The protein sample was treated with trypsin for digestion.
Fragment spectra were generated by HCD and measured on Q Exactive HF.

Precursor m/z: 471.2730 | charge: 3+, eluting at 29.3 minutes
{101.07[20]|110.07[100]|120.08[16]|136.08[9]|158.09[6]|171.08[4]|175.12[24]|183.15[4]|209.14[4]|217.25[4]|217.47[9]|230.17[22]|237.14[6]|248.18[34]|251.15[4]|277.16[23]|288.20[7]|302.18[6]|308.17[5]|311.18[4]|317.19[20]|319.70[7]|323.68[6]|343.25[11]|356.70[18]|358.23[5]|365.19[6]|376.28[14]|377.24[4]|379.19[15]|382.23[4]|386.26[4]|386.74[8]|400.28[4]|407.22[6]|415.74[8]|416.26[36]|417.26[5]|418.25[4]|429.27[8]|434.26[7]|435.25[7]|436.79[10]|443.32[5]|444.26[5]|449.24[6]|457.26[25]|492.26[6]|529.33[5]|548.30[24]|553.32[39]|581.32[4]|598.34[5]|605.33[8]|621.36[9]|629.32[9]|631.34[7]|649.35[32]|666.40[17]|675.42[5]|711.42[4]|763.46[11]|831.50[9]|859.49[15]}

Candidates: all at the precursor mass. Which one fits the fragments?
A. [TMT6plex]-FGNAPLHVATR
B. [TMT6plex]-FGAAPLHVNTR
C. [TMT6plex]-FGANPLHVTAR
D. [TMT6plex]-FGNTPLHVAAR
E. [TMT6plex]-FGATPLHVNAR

Answer D: [TMT6plex]-FGNTPLHVAAR. Count of matched b and y ions: 4 for A, 3 for B, 3 for C, 13 for D and 3 for E.

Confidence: high, 99%
Peak identities:
175.12 → y_1
317.19 → y_3
416.26 → y_4
553.32 → y_5
277.16 → y_5^2+
666.40 → y_6
763.46 → y_7
382.23 → y_7^2+
377.24 → b_1
434.26 → b_2
548.30 → b_3
649.35 → b_4
859.49 → b_6
158.09 → y_1-17
631.34 → b_4-18
621.36 → a_4
831.50 → a_6
209.14 → internal-HV-28
237.14 → internal-HV
251.15 → internal-LH
308.17 → internal-HVA
110.07 → Imm-H
120.08 → Imm-F
230.17 → tag ion